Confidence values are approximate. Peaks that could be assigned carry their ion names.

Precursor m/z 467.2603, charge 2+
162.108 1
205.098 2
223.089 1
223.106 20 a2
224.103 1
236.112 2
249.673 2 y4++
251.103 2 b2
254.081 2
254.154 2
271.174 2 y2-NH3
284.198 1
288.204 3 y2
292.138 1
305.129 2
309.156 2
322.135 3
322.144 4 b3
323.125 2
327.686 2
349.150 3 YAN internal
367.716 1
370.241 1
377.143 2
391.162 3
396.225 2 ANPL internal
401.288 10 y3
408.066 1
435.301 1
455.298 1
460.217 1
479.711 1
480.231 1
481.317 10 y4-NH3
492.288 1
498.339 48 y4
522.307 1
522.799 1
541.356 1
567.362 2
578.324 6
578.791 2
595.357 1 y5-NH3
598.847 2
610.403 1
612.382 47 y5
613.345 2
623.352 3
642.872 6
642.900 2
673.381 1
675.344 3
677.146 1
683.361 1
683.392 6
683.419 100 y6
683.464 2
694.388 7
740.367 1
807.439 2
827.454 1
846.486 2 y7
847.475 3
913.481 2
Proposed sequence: SYANPLLR, probability 99%
Mods: none
Chemical formula: C42H68N12O12
Monoisotopic mass: 932.5080 Da
Precursor error: -2.1 ppm
Explained intensity: 72%
Backbone bonds with an ion: 6 of 7
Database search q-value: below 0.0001
Source protein: DUF4199 domain-containing protein (CCNA_01133, A0A0H3C5P5)
Protein positions: 136-143
Organism: Caulobacter vibrioides
Neutral mass: 932.506 Da
Order not shown by the fragments: L7-R8

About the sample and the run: Source species: Caulobacter vibrioides NA1000. The proteins underwent trypsin digestion. Instrument | timsTOF Pro.